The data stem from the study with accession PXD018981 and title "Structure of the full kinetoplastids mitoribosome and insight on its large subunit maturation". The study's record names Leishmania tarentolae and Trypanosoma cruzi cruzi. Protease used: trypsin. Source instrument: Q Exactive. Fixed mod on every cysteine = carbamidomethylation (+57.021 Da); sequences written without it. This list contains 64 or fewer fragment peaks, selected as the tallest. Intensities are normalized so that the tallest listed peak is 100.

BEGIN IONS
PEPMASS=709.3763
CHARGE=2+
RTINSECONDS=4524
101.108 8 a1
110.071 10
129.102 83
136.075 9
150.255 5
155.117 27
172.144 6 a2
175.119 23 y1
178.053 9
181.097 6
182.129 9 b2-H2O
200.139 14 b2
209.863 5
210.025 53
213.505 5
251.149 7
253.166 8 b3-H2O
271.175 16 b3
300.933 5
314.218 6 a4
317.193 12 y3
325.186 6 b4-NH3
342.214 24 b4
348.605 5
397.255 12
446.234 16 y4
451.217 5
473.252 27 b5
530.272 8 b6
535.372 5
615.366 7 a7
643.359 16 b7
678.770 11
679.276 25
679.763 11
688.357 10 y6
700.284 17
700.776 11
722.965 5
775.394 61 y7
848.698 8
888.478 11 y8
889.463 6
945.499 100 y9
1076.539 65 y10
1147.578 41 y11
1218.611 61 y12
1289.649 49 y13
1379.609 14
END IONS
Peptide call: KAAAMGISLEEAAR, 99%
Formula: C59H104N18O20S; Share of listed intensity explained: 63%; Backbone bonds with an ion: 11 of 13; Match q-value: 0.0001; Order not shown by the fragments: L9-E10